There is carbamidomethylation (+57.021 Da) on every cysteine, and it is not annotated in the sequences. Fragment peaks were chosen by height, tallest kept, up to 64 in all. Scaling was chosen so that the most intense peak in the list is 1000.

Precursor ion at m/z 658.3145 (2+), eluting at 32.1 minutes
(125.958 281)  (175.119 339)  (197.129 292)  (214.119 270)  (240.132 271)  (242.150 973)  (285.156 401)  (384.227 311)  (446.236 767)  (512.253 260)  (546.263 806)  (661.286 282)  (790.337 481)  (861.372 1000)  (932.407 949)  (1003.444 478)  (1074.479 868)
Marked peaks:
861.372 → y9+
242.150 → b3+
932.407 → y10+
1074.479 → y12+
546.263 → y6+
790.337 → y8+
1003.444 → y11+
285.156 → int. AAAA
175.119 → y1+
384.227 → b5+
661.286 → y7+
214.119 → int. AAA
Match: AAVAAAAEDGGAGER
Reliability: confident
Other contenders: nothing close
Formula: C52H86N18O22
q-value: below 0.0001
Source protein: Uncharacterized protein (CHLRE_10g424850v5, A8IC90)
Location: 69-83
Species: Chlamydomonas reinhardtii
Observed mass: 1314.614 Da

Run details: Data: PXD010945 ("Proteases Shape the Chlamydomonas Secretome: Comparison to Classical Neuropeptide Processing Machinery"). The origin of the sample is Chlamydomonas reinhardtii. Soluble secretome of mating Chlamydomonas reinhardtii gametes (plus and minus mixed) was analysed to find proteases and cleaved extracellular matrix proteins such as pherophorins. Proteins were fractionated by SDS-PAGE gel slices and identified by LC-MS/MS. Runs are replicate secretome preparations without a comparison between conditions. Sample details: material: soluble secretome of mating gametes; extract: SDS-PAGE gel slice, tryptic digest. The digest was prepared with trypsin. Measured on Orbitrap Fusion.